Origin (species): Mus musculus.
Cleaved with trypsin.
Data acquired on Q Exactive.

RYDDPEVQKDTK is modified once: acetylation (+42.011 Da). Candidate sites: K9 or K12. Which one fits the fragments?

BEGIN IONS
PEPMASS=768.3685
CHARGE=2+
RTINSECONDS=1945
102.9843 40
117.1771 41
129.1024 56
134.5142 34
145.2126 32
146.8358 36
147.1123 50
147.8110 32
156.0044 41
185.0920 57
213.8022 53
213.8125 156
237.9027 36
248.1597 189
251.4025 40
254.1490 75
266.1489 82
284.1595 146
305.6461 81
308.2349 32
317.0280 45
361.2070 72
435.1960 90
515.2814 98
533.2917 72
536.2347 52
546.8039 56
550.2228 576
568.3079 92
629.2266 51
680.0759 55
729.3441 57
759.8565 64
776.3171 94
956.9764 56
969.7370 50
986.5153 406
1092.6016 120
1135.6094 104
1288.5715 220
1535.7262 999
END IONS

Agreement with y1 at 147.1123, y2 at 248.1597 and b10 at 1288.5715 is found for K9 but not for K12. It sits on K9: RYDDPEVQK[+42.0106]DTK.

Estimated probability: 0.99
Peak identities: 129.1024 [y1-H2O], 147.1123 [y1], 248.1597 [y2], 435.1960 [b3], 515.2814 [y4-H2O], 533.2917 [y4], 550.2228 [b4], 759.8565 [precursor-NH3++], 776.3171 [b6], 986.5153 [y8], 1288.5715 [b10], 1535.7262 [precursor]